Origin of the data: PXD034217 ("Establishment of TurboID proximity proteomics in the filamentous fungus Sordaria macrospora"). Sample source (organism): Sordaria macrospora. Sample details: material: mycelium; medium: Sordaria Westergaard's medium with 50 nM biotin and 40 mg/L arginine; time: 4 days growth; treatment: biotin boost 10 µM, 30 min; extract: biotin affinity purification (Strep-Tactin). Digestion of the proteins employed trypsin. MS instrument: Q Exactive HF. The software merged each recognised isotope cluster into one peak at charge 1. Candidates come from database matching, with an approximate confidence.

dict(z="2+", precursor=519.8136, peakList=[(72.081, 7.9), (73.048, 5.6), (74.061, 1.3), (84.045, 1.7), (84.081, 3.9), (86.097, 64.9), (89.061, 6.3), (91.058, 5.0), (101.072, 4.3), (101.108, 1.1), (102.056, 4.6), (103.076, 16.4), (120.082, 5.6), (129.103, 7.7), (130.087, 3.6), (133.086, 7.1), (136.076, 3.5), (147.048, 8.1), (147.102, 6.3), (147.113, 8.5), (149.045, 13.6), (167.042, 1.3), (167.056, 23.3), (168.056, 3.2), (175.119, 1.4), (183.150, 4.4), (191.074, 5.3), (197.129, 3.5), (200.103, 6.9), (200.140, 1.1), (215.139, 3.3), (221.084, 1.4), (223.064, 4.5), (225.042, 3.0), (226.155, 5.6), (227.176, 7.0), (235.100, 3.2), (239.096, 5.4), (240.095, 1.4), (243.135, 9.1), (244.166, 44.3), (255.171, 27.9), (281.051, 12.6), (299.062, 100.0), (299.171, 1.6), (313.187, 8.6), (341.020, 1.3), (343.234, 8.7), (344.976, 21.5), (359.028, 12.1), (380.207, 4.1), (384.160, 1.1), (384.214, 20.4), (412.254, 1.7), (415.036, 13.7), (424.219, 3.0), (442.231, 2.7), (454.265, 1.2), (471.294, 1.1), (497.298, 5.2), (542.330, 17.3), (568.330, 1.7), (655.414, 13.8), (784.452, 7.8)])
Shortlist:
#1 (+27.99)-LLEIAQVPK | probable, 90%
Elemental formula: C48H83N11O14 | Monoisotopic mass: 1037.6121 Da | Bond coverage: 7 of 8 | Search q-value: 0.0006 | Source protein: UTP--glucose-1-phosphate uridylyltransferase (SMACR_04810, A0A8S8ZWD4)
Peak labels:
immonium L/I 86.097
y2 244.166
b2 255.171
b3 384.214
y5 542.330
y6 655.414
y3 343.234
int(IAQ) 313.187
y1 147.113
immonium V 72.081
y7 784.452
y1-H2O 129.103
a2 227.176
y2-H2O 226.155
b4 497.298
immonium E 102.056
immonium Q 101.072
immonium K-NH3 84.081
y1-NH3 130.087
int(EIAQ) 442.231
immonium E-H2O 84.045
b5 568.330
int(IAQV) 412.254
int(AQV) 299.171
y4-NH3 454.265
y4 471.294
immonium K 101.108